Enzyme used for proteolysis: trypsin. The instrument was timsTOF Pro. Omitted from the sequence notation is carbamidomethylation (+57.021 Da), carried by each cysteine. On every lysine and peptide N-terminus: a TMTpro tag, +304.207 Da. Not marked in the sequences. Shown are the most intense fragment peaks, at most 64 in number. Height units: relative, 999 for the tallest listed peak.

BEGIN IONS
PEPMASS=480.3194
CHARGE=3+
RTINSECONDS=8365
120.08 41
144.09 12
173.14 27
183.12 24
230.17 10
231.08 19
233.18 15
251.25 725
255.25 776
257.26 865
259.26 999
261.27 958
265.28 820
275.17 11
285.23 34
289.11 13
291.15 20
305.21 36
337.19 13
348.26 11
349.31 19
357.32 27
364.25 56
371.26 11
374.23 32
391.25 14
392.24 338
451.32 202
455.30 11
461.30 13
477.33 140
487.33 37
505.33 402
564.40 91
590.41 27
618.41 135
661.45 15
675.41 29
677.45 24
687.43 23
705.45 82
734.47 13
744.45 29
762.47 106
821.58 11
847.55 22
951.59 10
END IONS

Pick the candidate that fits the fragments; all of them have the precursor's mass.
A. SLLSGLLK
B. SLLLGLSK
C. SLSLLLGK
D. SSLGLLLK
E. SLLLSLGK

The answer is A.

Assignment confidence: 99%
Assigned peaks: 505.33 is b2 | 392.24 is b1 | 451.32 is y1 | 477.33 is a2 | 618.41 is b3 | 762.47 is b5 | 564.40 is y2 | 705.45 is b4 | 364.25 is a1 | 305.21 is whole tag | 744.45 is b5-H2O | 590.41 is a3 | 677.45 is a4 | 687.43 is b4-H2O | 734.47 is a5